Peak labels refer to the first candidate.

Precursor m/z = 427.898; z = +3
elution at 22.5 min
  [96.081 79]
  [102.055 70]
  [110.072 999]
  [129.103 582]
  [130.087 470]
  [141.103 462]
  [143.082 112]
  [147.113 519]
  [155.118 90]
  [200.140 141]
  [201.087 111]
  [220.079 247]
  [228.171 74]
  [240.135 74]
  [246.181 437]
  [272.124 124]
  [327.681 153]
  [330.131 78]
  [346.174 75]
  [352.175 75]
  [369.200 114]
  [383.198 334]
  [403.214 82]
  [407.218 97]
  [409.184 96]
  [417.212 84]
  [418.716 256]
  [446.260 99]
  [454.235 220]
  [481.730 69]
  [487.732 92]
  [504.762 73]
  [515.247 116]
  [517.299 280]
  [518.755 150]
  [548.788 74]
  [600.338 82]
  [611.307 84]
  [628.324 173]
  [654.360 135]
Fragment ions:
y1 +K: 147.113
y2 +V: 246.181
y4 +AE: 446.260
y5 +A: 517.299
y6 +H: 654.360
y6(2+): 327.681
y10(2+): 548.788
b4: 515.247
b5 +L: 628.324
b6(2+) +H: 383.198
b7(2+) +A: 418.716
b8(2+) +A: 454.235
b9(2+) +E: 518.755
y1-H2O: 129.103
y1-NH3: 130.087
y2-H2O: 228.171
b2-NH3: 240.135
b5-NH3: 611.307
a5: 600.338
internal AA: 143.082
internal AE: 201.087
internal AAE: 272.124
internal AEE: 330.131
internal HAAE: 409.184
imm E: 102.055
imm H: 110.072
Sequence: K[Carbamidomethyl]AEELHAAEVK
How sure: about even
Lower-ranked matches: [Carbamidomethyl]-KAEELHAAEVK, less likely; KAEE[Carbamidomethyl]LHAAEVK, less likely; KAE[Carbamidomethyl]ELHAAEVK, less likely
The fragments leave the site open.
Measured neutral mass: 1280.672 Da

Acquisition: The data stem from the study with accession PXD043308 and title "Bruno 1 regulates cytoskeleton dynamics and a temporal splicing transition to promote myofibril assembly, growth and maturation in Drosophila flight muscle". Species: Drosophila melanogaster. Recorded for this sample: material: flight muscle. Digested with trypsin. Instrument: Q Exactive HF; fragmentation: HCD.